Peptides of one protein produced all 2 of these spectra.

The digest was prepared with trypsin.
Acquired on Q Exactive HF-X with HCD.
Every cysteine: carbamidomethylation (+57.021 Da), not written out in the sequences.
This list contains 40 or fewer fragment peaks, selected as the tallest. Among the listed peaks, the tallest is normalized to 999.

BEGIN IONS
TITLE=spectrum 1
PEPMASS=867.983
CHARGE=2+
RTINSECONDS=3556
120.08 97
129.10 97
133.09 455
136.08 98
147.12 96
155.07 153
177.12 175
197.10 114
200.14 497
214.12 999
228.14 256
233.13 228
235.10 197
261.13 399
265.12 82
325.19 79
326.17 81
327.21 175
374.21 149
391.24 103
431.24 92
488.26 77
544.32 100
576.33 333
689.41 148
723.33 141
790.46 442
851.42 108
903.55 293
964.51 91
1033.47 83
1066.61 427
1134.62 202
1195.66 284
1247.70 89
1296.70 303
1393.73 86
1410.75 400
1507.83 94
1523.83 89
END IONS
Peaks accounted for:
* 235.10 = y(2)
* 723.33 = y(6)
* 851.42 = y(7)
* 964.51 = y(8)
* 1134.62 = y(10)
* 1247.70 = y(11)
* 1507.83 = y(13)
* 228.14 = b(2)
* 325.19 = b(3)
* 488.26 = b(4)
* 200.14 = a(2)
* 326.17 = internal-PEV
* 374.21 = internal-LPY
* 431.24 = internal-PYIG
* 544.32 = internal-PYIGI
* 136.08 = imm(Y)
Peptide matches:
* NLPYIGILKPEVYTD - 0.99
Likely also present: VNINTEYITLGQMLK/2 at m/z 868.98, with y(1) 147.12, b(2) 214.12, b(3) 327.21, y(3) 391.24, y(5) 576.33, y(6) 689.41, y(7) 790.46, y(8) 903.55, y(9) 1066.61, y(10) 1195.66, y(11) 1296.70, y(12) 1410.75, y(13) 1523.83

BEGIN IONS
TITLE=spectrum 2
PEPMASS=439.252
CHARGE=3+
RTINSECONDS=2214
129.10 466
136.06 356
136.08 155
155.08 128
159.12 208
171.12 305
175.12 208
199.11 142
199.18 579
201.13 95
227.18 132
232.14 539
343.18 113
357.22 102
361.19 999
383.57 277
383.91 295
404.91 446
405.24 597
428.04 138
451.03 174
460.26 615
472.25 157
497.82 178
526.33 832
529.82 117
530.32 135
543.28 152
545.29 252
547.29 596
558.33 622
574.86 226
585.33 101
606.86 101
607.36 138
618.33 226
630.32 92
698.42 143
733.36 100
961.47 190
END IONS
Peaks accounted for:
* 175.12 = y(1)
* 232.14 = y(2)
* 361.19 = y(3)
* 460.26 = y(4)
* 547.29 = y(5)
* 618.33 = y(6)
* 733.36 = y(7)
* 961.47 = y(9)
* 545.29 = y(10) 2+
* 227.18 = b(2)
* 698.42 = b(6)
* 343.18 = y(3)-H2O
* 199.18 = a(2)
* 357.22 = internal-IKD
* 472.25 = internal-KDLD
Peptide matches:
* IIKDLDASVEGR - 0.99

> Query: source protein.
Hypoxanthine phosphoribosyltransferase (hpt, A0A1D2L0M0, Brochothrix thermosphacta).

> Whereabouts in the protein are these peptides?
IIKDLDASVEGR (81-92), NLPYIGILKPEVYTD (165-179).

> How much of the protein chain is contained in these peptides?
27 of 179 residues, which is 15%.